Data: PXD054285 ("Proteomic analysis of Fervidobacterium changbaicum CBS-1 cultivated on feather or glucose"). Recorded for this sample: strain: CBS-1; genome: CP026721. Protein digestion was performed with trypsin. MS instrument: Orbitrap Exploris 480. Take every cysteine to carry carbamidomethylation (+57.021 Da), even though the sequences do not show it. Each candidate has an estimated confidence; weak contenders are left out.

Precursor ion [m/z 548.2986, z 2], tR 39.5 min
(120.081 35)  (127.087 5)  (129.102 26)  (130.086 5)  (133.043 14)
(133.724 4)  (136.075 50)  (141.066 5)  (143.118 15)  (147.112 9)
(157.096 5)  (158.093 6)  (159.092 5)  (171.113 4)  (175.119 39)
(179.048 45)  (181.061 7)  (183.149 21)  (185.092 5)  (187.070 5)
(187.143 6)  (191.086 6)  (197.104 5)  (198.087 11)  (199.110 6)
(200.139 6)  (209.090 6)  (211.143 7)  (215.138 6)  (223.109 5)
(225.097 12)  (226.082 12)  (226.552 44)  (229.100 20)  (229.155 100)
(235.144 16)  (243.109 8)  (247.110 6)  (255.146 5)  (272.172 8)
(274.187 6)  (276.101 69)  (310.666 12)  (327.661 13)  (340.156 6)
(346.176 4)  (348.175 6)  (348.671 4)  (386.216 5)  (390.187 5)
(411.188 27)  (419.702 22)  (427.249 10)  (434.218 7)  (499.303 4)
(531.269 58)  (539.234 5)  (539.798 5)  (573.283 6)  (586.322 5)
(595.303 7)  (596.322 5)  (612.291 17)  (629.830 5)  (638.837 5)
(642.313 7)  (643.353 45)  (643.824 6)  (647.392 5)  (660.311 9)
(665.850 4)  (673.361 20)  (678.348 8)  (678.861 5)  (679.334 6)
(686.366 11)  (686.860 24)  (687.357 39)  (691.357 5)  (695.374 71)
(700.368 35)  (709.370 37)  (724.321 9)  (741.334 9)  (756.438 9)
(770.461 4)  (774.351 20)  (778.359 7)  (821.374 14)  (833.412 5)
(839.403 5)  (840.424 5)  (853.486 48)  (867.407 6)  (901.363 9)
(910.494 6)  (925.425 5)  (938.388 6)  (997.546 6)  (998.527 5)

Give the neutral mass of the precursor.
Using (m/z − 1.00728) × 2, the mass is 1094.583 Da.

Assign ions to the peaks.
853.486 (y8); 643.353 (y6); 175.119 (y1); 225.097 (b2-H2O); 226.082 (b2-NH3); 427.249 (y8++); 756.438 (y7); 243.109 (b2); 272.172 (y2); 158.093 (y1-NH3); 255.146 (y2-NH3); 386.216 (y3); 499.303 (y4)

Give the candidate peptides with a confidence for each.
* QNPIGSLNPR	99%

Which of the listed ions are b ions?
b2.

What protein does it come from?
Dipeptide ABC transporter ATP-binding protein (CBS1_06670, A0ABX5QSE5), residues 103 to 112.

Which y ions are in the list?
y1, y2, y3, y4, y6, y7 and y8.

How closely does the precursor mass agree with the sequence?
By calculation the m/z is 548.2989, which means an error of -0.6 ppm.